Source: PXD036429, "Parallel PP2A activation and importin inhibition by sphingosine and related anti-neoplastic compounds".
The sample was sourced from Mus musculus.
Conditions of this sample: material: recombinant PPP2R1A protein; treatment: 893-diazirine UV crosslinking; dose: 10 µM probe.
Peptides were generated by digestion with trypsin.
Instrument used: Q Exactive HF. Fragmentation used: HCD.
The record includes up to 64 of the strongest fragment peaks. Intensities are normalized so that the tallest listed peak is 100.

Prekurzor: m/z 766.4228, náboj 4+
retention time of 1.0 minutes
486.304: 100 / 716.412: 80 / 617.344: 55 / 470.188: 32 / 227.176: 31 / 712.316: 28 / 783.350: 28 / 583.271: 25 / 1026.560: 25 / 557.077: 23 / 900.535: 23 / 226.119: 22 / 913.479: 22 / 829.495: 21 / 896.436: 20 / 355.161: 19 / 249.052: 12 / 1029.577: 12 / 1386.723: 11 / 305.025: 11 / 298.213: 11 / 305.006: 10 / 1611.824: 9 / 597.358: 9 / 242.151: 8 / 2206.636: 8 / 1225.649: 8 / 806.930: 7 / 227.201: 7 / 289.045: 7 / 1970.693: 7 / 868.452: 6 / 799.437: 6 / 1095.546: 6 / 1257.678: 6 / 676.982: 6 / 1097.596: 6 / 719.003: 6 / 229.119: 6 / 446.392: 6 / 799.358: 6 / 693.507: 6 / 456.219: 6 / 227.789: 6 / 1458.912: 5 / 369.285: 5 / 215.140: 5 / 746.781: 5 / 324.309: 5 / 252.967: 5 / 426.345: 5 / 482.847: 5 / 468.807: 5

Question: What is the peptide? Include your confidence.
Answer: LLAVEACVNIAQLLPQEDLEALVMPTLR (almost certain)

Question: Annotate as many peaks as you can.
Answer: 215.140 int TL | 226.119 int PQ | 227.176 b2 | 229.119 int VE | 242.151 int QL | 298.213 b3 | 355.161 int PQE | 470.188 int PQED | 486.304 y4 | 583.271 int PQEDL | 597.358 b6 | 617.344 y5 | 712.316 int PQEDLE | 716.412 y6 | 799.437 b8 | 829.495 y7 | 900.535 y8 | 913.479 b9 | 1026.560 b10 | 1029.577 y9 | 1097.596 b11 | 1225.649 b12 | 1257.678 y11 | 1386.723 y12 | 1611.824 y14